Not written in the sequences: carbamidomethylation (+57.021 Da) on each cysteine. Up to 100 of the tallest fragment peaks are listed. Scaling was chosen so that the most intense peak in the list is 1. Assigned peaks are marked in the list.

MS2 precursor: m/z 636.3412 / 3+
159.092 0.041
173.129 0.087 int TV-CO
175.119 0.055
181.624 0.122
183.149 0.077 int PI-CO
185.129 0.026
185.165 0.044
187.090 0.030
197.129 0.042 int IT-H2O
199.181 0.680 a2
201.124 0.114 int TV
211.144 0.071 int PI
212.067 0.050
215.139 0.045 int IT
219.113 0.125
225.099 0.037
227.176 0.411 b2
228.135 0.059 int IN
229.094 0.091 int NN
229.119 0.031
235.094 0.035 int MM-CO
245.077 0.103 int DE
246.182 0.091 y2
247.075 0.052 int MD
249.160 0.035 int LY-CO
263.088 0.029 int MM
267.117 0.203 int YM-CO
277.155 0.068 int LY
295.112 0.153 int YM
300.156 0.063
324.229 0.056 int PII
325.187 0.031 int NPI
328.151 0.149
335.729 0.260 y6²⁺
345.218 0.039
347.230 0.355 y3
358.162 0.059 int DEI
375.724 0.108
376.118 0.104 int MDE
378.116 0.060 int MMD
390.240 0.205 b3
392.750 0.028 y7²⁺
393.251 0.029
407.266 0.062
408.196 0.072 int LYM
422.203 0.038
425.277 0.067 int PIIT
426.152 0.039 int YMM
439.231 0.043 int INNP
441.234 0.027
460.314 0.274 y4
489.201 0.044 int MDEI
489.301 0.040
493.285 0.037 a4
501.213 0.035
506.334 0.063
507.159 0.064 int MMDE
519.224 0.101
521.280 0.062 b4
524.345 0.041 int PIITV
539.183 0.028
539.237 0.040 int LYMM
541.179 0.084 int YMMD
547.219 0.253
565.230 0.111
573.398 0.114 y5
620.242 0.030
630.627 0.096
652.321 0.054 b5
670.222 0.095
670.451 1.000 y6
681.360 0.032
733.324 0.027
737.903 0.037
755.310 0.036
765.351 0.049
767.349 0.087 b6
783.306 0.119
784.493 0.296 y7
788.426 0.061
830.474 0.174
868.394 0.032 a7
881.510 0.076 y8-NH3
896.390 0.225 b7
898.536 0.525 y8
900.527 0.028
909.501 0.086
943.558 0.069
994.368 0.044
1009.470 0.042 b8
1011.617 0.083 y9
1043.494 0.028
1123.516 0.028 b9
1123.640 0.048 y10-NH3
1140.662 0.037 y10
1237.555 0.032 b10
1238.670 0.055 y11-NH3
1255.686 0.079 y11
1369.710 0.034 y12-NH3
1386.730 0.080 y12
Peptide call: ILYMMDEINNPIITVK
P(correct): 99%
PTMs: none
Chemical formula: C86H143N19O25S2
Matched intensity: 73%
Organism: Cricetulus griseus
Observed mass: 1906.002 Da

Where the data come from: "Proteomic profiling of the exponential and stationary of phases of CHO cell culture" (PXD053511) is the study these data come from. Organism of origin: Cricetulus griseus. Sample conditions: strain: CHO-K1GS (non-antibody producing); material: cell pellet; medium: CD FortiCHO with 4 mM L-glutamine; treatment: cycloheximide before harvest; dose: 100 µg/ml for 5 min; time: 96 h (exponential phase). Digestion: trypsin. Spectra were recorded on Orbitrap Eclipse using HCD fragmentation.